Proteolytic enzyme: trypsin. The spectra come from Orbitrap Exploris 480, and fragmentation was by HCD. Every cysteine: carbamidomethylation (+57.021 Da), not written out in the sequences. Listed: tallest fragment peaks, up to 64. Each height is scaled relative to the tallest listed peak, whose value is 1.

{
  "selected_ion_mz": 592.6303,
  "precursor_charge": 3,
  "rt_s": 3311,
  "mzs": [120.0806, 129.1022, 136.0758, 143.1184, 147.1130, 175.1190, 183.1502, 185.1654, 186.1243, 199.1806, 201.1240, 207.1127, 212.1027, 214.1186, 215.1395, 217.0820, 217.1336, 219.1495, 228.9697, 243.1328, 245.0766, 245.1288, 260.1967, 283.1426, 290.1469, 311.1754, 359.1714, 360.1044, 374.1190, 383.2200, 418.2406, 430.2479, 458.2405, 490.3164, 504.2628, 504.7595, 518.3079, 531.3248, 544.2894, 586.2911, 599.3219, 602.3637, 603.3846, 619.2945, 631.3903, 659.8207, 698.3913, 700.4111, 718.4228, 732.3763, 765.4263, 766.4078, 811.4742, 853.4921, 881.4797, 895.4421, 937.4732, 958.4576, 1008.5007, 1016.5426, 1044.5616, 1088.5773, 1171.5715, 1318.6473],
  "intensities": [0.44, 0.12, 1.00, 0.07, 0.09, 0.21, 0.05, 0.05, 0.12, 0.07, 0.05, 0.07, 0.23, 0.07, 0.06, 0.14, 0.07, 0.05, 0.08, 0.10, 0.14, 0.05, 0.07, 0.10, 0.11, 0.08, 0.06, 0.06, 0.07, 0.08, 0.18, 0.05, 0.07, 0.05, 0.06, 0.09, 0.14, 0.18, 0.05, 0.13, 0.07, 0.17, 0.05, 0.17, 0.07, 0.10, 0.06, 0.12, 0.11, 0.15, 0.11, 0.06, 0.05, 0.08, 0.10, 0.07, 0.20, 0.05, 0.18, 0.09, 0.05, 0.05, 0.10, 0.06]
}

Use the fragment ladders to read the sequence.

The neutral mass of the precursor (m/z 592.6303, 3+) is 1774.869 Da.

y series, reading in from the C-terminus, initial value water plus a proton (19.018):
y1 175.1190: +156.1012 = R
y2 290.1469: +115.0279 = D
y3 418.2406: +128.0937 = K
y4 531.3248: +113.0842 = L/I
y5 602.3637: +71.0389 = A
y6 765.4263: +163.0626 = Y
y8 937.4732: +172.0469 = a gap that could be D + G
y10 1171.5715: +234.0983 = a gap that could be A + Y, or F + S, or H + P
y11 1318.6473: +147.0758 = F
Whole peptide (MH+) minus the last y ion: 457.23 = a stretch that the mass alone does not identify

The b series goes from the N-terminus, and its starting value is a proton (1.007):
b2 245.1288: +244.1215 = a gap that could be F + P, or L/I + M
b3 359.1714: +114.0426 = N
b4 458.2405: +99.0691 = V

What the steps support is [gap 244.1215]NVF[gap 234.0983][gap 172.0469]YALKDR; they leave the rest open. I and L are not distinguished.

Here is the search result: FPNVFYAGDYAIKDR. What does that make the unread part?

244.1215 Da is FP, whose residues add up to 244.121.
234.0983 Da is YA, whose residues add up to 234.100.
172.0469 Da is GD, whose residues add up to 172.048.
Total: 1774.868 Da calculated, 1774.869 Da from the precursor.

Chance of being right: 99%
Matched peaks: 120.0806 imm(F), 136.0758 imm(Y), 175.1190 y(1)+, 186.1243 internal NV-CO, 212.1027 internal PN, 214.1186 internal NV, 217.1336 a(2)+, 245.1288 b(2)+, 290.1469 y(2)+, 359.1714 b(3)+, 383.2200 y(6)++, 418.2406 y(3)+, 430.2479 a(4)+, 458.2405 b(4)+, 504.7595 y(9)++, 531.3248 y(4)+, 586.2911 y(10)++, 602.3637 y(5)+, 659.8207 y(11)++, 765.4263 y(6)+, 937.4732 y(8)+, 1171.5715 y(10)+, 1318.6473 y(11)+